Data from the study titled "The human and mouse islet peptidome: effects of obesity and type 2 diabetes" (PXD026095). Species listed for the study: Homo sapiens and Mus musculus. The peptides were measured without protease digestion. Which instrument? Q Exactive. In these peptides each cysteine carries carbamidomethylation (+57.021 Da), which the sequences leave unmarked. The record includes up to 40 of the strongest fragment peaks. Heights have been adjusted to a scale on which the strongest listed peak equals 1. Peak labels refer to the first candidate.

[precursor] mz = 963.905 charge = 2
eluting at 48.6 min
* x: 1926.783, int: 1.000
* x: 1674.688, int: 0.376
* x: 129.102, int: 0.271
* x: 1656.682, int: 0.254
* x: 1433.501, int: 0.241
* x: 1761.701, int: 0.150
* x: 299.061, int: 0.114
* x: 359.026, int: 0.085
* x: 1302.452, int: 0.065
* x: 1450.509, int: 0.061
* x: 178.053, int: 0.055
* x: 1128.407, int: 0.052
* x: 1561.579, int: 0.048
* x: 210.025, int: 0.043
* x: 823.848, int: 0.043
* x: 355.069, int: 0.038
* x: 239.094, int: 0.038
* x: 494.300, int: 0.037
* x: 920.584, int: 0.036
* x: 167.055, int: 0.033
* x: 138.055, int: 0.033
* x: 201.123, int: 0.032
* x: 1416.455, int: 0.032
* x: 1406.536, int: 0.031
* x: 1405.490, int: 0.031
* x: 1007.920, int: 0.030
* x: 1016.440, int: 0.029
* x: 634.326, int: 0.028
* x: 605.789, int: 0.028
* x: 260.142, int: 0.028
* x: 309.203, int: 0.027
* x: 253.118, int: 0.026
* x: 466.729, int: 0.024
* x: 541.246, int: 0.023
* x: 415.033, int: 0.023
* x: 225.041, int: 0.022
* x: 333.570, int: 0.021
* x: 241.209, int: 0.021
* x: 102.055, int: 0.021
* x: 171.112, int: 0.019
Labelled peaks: imm(E) = 102.06; y2+ = 253.12; y4+ = 494.30; b9+ = 1128.41; b11+ = 1302.45; b12-NH3+ = 1416.46; b12+ = 1433.50; b13+ = 1561.58; b14-H2O+ = 1656.68; b14+ = 1674.69; b15+ = 1761.70; precursor+ = 1926.78
Putative IDs:
  (pyro)-QEEEEDNRDSSMKLSF (probable)
Mods: cyclisation to pyroglutamate on the N-terminus | Molecular formula: C78H119N21O34S | Share of listed intensity explained: 64% | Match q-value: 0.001 | Taxon: Homo sapiens | Measured neutral mass: 1925.795 Da